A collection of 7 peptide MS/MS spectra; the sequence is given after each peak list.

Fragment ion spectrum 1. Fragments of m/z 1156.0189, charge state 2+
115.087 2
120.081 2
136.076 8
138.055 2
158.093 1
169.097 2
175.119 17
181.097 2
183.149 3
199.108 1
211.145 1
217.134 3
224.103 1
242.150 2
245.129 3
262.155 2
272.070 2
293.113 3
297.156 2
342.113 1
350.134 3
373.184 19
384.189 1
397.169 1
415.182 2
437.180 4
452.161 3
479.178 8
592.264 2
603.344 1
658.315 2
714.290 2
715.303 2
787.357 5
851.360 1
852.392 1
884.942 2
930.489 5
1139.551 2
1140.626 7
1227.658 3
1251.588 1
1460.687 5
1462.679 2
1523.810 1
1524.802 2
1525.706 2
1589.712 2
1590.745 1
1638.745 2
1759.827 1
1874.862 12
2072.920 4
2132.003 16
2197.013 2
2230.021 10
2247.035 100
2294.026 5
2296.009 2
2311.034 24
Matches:
- DAYEILNC(cam)PLRDELGDM(ox)DR 0.90
Explained intensity: 41%; Bond coverage: 8 of 18; Residues whose order the peaks leave open: D1-Y3, L6-D12, L14-G15, M17-D18
Assigned peaks:
115.087 2 unassigned
120.081 2 unassigned
136.076 8 Imm-Y
138.055 2 unassigned
158.093 1 y1-NH3+
169.097 2 unassigned
175.119 17 y1+
181.097 2 unassigned
183.149 3 unassigned
199.108 1 unassigned
211.145 1 unassigned
217.134 3 unassigned
224.103 1 unassigned
242.150 2 unassigned
245.129 3 unassigned
262.155 2 unassigned
272.070 2 unassigned
293.113 3 unassigned
297.156 2 unassigned
342.113 1 unassigned
350.134 3 b3+
373.184 19 y3-CH4SO+
384.189 1 unassigned
397.169 1 unassigned
415.182 2 unassigned
437.180 4 y3+
452.161 3 unassigned
479.178 8 b4+
592.264 2 b5+
603.344 1 unassigned
658.315 2 y6-CH4SO+
714.290 2 unassigned
715.303 2 unassigned
787.357 5 y7-CH4SO+
851.360 1 y7+
852.392 1 unassigned
884.942 2 unassigned
930.489 5 unassigned
1139.551 2 unassigned
1140.626 7 unassigned
1227.658 3 unassigned
1251.588 1 unassigned
1460.687 5 b12+
1462.679 2 unassigned
1523.810 1 unassigned
1524.802 2 unassigned
1525.706 2 unassigned
1589.712 2 b13+
1590.745 1 unassigned
1638.745 2 unassigned
1759.827 1 b15+
1874.862 12 b16+
2072.920 4 b18-CH4SO+
2132.003 16 y18-CH4SO+
2197.013 2 unassigned
2230.021 10 unassigned
2247.035 100 unassigned
2294.026 5 unassigned
2296.009 2 unassigned
2311.034 24 prec+

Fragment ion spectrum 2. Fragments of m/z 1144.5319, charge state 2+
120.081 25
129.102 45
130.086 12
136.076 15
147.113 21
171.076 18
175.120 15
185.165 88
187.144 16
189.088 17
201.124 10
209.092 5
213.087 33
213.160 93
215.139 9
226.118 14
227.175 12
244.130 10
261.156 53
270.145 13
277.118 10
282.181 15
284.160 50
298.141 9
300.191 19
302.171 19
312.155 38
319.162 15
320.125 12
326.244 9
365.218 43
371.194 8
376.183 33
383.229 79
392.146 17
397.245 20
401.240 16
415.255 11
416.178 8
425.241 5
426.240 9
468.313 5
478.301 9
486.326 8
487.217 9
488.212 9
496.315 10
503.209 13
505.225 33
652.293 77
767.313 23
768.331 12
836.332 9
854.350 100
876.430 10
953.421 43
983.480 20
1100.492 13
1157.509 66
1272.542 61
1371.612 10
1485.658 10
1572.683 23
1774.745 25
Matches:
- LVSTISDSNVDGFVSDFEDNK 0.99
Explained intensity: 76%; Bond coverage: 18 of 20; Residues whose order the peaks leave open: L1-V2, S6-D7
Assigned peaks:
120.081 25 Imm-F
129.102 45 y1-H2O+
130.086 12 y1-NH3+
136.076 15 unassigned
147.113 21 y1+
171.076 18 internal ST-H2O
175.120 15 unassigned
185.165 88 a2+
187.144 16 internal TI-CO
189.088 17 internal ST
201.124 10 internal IS
209.092 5 unassigned
213.087 33 unassigned
213.160 93 b2+
215.139 9 internal TI
226.118 14 unassigned
227.175 12 unassigned
244.130 10 y2-NH3+
261.156 53 y2+
270.145 13 unassigned
277.118 10 internal FE
282.181 15 b3-H2O+
284.160 50 internal STI-H2O
298.141 9 unassigned
300.191 19 b3+
302.171 19 internal STI
312.155 38 unassigned
319.162 15 unassigned
320.125 12 internal DGF
326.244 9 unassigned
365.218 43 unassigned
371.194 8 unassigned
376.183 33 y3+
383.229 79 b4-H2O+
392.146 17 internal DFE
397.245 20 unassigned
401.240 16 b4+
415.255 11 unassigned
416.178 8 internal DSNV
425.241 5 unassigned
426.240 9 unassigned
468.313 5 unassigned
478.301 9 unassigned
486.326 8 unassigned
487.217 9 y4-H2O+
488.212 9 unassigned
496.315 10 b5-H2O+
503.209 13 unassigned
505.225 33 y4+
652.293 77 y5+
767.313 23 y6+
768.331 12 unassigned
836.332 9 unassigned
854.350 100 y7+
876.430 10 unassigned
953.421 43 y8+
983.480 20 unassigned
1100.492 13 y9+
1157.509 66 y10+
1272.542 61 y11+
1371.612 10 y12+
1485.658 10 y13+
1572.683 23 y14+
1774.745 25 y16+

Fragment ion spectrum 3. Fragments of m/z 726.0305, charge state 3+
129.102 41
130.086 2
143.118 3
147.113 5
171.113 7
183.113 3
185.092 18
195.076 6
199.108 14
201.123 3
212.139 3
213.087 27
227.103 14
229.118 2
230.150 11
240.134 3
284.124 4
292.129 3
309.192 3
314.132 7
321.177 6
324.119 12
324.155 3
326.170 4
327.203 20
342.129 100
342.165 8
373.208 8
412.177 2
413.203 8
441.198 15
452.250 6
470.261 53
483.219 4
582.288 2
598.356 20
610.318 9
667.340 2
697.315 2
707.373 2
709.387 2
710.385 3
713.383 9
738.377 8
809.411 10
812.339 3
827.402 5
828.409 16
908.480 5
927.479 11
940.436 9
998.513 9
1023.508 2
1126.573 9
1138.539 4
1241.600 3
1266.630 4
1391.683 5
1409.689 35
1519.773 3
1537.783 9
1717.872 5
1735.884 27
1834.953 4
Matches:
- DPEVPTKPADGAAVDDKPPEK 0.99
Explained intensity: 86%; Bond coverage: 15 of 20; Residues whose order the peaks leave open: D1-P2, P5-T6, P8-A9, G11-A12, P19-E20
Assigned peaks:
129.102 41 y1-H2O+
130.086 2 y1-NH3+
143.118 3 internal AV-CO
147.113 5 y1+
171.113 7 internal AV
183.113 3 unassigned
185.092 18 a2+
195.076 6 b2-H2O+
199.108 14 internal PT
201.123 3 internal EV-CO
212.139 3 internal TK-H2O
213.087 27 b2+
227.103 14 internal PE
229.118 2 internal EV
230.150 11 internal TK
240.134 3 unassigned
284.124 4 internal PAD
292.129 3 unassigned
309.192 3 internal PTK-H2O
314.132 7 a3+
321.177 6 unassigned
324.119 12 b3-H2O+
324.155 3 internal PPE
326.170 4 internal PEV
327.203 20 internal PTK
342.129 100 b3+
342.165 8 unassigned
373.208 8 y3+
412.177 2 unassigned
413.203 8 a4+
441.198 15 b4+
452.250 6 y4-H2O+
470.261 53 y4+
483.219 4 internal PADGAA
582.288 2 unassigned
598.356 20 y5+
610.318 9 internal PTKPAD
667.340 2 unassigned
697.315 2 unassigned
707.373 2 unassigned
709.387 2 unassigned
710.385 3 unassigned
713.383 9 y6+
738.377 8 unassigned
809.411 10 unassigned
812.339 3 unassigned
827.402 5 unassigned
828.409 16 y7+
908.480 5 unassigned
927.479 11 y8+
940.436 9 unassigned
998.513 9 y9+
1023.508 2 unassigned
1126.573 9 y11+
1138.539 4 unassigned
1241.600 3 y12+
1266.630 4 unassigned
1391.683 5 y14-H2O+
1409.689 35 y14+
1519.773 3 y15-H2O+
1537.783 9 y15+
1717.872 5 y17-H2O+
1735.884 27 y17+
1834.953 4 y18+

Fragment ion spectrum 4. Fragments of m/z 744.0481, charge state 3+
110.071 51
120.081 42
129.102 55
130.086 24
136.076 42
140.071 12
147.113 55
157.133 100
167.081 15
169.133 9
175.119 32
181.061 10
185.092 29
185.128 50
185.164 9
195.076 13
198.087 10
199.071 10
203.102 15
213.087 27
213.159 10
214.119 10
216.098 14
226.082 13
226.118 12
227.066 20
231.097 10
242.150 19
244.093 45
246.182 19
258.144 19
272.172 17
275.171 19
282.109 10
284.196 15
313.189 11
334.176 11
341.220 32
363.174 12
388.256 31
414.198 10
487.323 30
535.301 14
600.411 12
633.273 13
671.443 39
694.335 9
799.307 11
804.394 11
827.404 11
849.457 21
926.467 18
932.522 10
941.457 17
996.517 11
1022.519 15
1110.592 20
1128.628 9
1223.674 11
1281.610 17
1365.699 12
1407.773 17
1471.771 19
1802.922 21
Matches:
- ALQDPSFPQHLAM(ox)QQYIVK 0.90
Explained intensity: 41%; Bond coverage: 7 of 18; Residues whose order the peaks leave open: A1-L2, P5-F7, P8-L11, A12-I17
Assigned peaks:
110.071 51 Imm-H
120.081 42 Imm-F
129.102 55 y1-H2O+
130.086 24 y1-NH3+
136.076 42 Imm-Y
140.071 12 unassigned
147.113 55 y1+
157.133 100 a2+
167.081 15 unassigned
169.133 9 unassigned
175.119 32 unassigned
181.061 10 unassigned
185.092 29 unassigned
185.128 50 b2+
185.164 9 unassigned
195.076 13 unassigned
198.087 10 unassigned
199.071 10 unassigned
203.102 15 unassigned
213.087 27 unassigned
213.159 10 unassigned
214.119 10 unassigned
216.098 14 unassigned
226.082 13 unassigned
226.118 12 unassigned
227.066 20 unassigned
231.097 10 unassigned
242.150 19 unassigned
244.093 45 unassigned
246.182 19 y2+
258.144 19 unassigned
272.172 17 unassigned
275.171 19 unassigned
282.109 10 unassigned
284.196 15 unassigned
313.189 11 b3+
334.176 11 unassigned
341.220 32 unassigned
363.174 12 internal PQH
388.256 31 unassigned
414.198 10 unassigned
487.323 30 unassigned
535.301 14 unassigned
600.411 12 unassigned
633.273 13 unassigned
671.443 39 unassigned
694.335 9 internal PQHLAM(ox)
799.307 11 unassigned
804.394 11 unassigned
827.404 11 unassigned
849.457 21 unassigned
926.467 18 unassigned
932.522 10 y8-CH4SO+
941.457 17 unassigned
996.517 11 y8+
1022.519 15 unassigned
1110.592 20 unassigned
1128.628 9 unassigned
1223.674 11 unassigned
1281.610 17 unassigned
1365.699 12 unassigned
1407.773 17 y12-CH4SO+
1471.771 19 y12+
1802.922 21 y15+

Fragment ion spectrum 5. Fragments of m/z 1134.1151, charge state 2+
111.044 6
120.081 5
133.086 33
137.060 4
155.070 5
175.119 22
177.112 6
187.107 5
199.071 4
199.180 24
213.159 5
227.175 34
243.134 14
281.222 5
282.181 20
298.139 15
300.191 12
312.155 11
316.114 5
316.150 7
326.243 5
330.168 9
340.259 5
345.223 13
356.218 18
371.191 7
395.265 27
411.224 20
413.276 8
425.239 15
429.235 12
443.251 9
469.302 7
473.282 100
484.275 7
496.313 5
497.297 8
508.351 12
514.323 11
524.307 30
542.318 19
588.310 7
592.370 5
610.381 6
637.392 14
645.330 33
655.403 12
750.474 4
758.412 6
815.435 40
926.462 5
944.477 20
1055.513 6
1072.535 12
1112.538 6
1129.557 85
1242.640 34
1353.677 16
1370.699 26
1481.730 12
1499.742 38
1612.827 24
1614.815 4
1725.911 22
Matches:
- LLESVLLEQLGQEGIGDGAGLR 0.99
Explained intensity: 83%; Bond coverage: 18 of 21; Residues whose order the peaks leave open: G18-A19, G20-L21
Assigned peaks:
111.044 6 unassigned
120.081 5 unassigned
133.086 33 unassigned
137.060 4 unassigned
155.070 5 unassigned
175.119 22 y1+
177.112 6 unassigned
187.107 5 internal SV
199.071 4 unassigned
199.180 24 a2+
213.159 5 internal VL
227.175 34 b2+
243.134 14 internal LE
281.222 5 unassigned
282.181 20 internal SVL-H2O
298.139 15 internal ESV-H2O
300.191 12 internal SVL
312.155 11 internal LES-H2O
316.114 5 unassigned
316.150 7 internal ESV
326.243 5 internal VLL
330.168 9 internal LES
340.259 5 unassigned
345.223 13 y3+
356.218 18 b3+
371.191 7 internal LEQ
395.265 27 unassigned
411.224 20 unassigned
413.276 8 internal SVLL
425.239 15 b4-H2O+
429.235 12 internal LESV
443.251 9 b4+
469.302 7 unassigned
473.282 100 y5+
484.275 7 internal LLEQ
496.313 5 unassigned
497.297 8 unassigned
508.351 12 unassigned
514.323 11 a5+
524.307 30 b5-H2O+
542.318 19 b5+
588.310 7 y6+
592.370 5 unassigned
610.381 6 unassigned
637.392 14 b6-H2O+
645.330 33 y7+
655.403 12 b6+
750.474 4 b7-H2O+
758.412 6 y8+
815.435 40 y9+
926.462 5 y10-H2O+
944.477 20 y10+
1055.513 6 y11-NH3+
1072.535 12 y11+
1112.538 6 y12-NH3+
1129.557 85 y12+
1242.640 34 y13+
1353.677 16 y14-NH3+
1370.699 26 y14+
1481.730 12 y15-H2O+
1499.742 38 y15+
1612.827 24 y16+
1614.815 4 unassigned
1725.911 22 y17+

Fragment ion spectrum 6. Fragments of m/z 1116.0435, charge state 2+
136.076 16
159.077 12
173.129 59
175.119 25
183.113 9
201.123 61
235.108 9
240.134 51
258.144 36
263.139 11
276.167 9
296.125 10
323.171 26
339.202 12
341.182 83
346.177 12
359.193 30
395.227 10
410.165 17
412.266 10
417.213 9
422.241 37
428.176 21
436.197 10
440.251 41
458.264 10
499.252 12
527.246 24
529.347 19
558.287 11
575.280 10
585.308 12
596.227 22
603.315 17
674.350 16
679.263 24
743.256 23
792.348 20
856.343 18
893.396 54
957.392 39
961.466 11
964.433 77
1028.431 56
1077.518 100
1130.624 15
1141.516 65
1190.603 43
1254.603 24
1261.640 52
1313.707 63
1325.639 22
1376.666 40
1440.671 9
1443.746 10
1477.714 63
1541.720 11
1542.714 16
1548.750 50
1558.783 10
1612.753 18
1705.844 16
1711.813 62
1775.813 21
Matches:
- DPTNVFDEPSPSTSLDQILR 0.90
Explained intensity: 11%; Bond coverage: 5 of 19; Residues whose order the peaks leave open: D1-N4, F6-E8, P9-D16, Q17-L19
Assigned peaks:
136.076 16 unassigned
159.077 12 unassigned
173.129 59 unassigned
175.119 25 y1+
183.113 9 unassigned
201.123 61 unassigned
235.108 9 unassigned
240.134 51 unassigned
258.144 36 unassigned
263.139 11 unassigned
276.167 9 unassigned
296.125 10 b3-H2O+
323.171 26 unassigned
339.202 12 unassigned
341.182 83 unassigned
346.177 12 unassigned
359.193 30 unassigned
395.227 10 unassigned
410.165 17 b4-H2O+
412.266 10 unassigned
417.213 9 unassigned
422.241 37 unassigned
428.176 21 b4+
436.197 10 unassigned
440.251 41 unassigned
458.264 10 unassigned
499.252 12 a5+
527.246 24 b5+
529.347 19 y4+
558.287 11 unassigned
575.280 10 unassigned
585.308 12 unassigned
596.227 22 unassigned
603.315 17 unassigned
674.350 16 unassigned
679.263 24 unassigned
743.256 23 unassigned
792.348 20 unassigned
856.343 18 unassigned
893.396 54 unassigned
957.392 39 unassigned
961.466 11 unassigned
964.433 77 unassigned
1028.431 56 unassigned
1077.518 100 unassigned
1130.624 15 unassigned
1141.516 65 unassigned
1190.603 43 unassigned
1254.603 24 unassigned
1261.640 52 unassigned
1313.707 63 y12+
1325.639 22 unassigned
1376.666 40 unassigned
1440.671 9 unassigned
1443.746 10 unassigned
1477.714 63 unassigned
1541.720 11 unassigned
1542.714 16 unassigned
1548.750 50 unassigned
1558.783 10 unassigned
1612.753 18 unassigned
1705.844 16 unassigned
1711.813 62 unassigned
1775.813 21 unassigned

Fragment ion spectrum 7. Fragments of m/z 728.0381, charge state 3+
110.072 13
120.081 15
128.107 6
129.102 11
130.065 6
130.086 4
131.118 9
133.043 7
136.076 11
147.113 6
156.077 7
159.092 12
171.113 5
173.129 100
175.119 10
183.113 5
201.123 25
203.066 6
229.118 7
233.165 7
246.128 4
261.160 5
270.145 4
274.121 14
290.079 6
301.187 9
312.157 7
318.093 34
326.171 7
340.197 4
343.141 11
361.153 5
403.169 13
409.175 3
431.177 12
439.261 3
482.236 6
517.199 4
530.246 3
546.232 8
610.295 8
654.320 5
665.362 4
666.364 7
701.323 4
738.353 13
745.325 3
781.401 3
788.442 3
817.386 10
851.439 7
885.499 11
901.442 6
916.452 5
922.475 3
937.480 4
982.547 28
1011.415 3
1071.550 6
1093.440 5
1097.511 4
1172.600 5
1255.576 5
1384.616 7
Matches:
- HAATTGAQLAEAQALLEEETK 0.90
Explained intensity: 12%; Bond coverage: 6 of 20; Residues whose order the peaks leave open: H1-T5, G6-A7, E11-T20
Assigned peaks:
110.072 13 Imm-H
120.081 15 unassigned
128.107 6 unassigned
129.102 11 y1-H2O+
130.065 6 unassigned
130.086 4 y1-NH3+
131.118 9 unassigned
133.043 7 unassigned
136.076 11 unassigned
147.113 6 y1+
156.077 7 unassigned
159.092 12 unassigned
171.113 5 unassigned
173.129 100 unassigned
175.119 10 unassigned
183.113 5 unassigned
201.123 25 unassigned
203.066 6 unassigned
229.118 7 unassigned
233.165 7 unassigned
246.128 4 unassigned
261.160 5 unassigned
270.145 4 unassigned
274.121 14 unassigned
290.079 6 unassigned
301.187 9 unassigned
312.157 7 unassigned
318.093 34 unassigned
326.171 7 unassigned
340.197 4 unassigned
343.141 11 unassigned
361.153 5 unassigned
403.169 13 unassigned
409.175 3 unassigned
431.177 12 unassigned
439.261 3 unassigned
482.236 6 b5+
517.199 4 unassigned
530.246 3 unassigned
546.232 8 unassigned
610.295 8 b7+
654.320 5 unassigned
665.362 4 unassigned
666.364 7 unassigned
701.323 4 unassigned
738.353 13 b8+
745.325 3 unassigned
781.401 3 unassigned
788.442 3 unassigned
817.386 10 unassigned
851.439 7 b9+
885.499 11 unassigned
901.442 6 unassigned
916.452 5 unassigned
922.475 3 b10+
937.480 4 unassigned
982.547 28 unassigned
1011.415 3 unassigned
1071.550 6 unassigned
1093.440 5 unassigned
1097.511 4 unassigned
1172.600 5 unassigned
1255.576 5 unassigned
1384.616 7 unassigned

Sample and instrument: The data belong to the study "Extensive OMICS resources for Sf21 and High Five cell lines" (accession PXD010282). Organisms in this study: Spodoptera frugiperda and Trichoplusia ni. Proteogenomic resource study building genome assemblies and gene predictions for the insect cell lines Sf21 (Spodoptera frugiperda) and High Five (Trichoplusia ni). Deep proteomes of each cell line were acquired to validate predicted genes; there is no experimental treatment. Digestion of the proteins employed trypsin. Processing: isotope clusters collapsed and converted to charge 1; other peaks left as measured.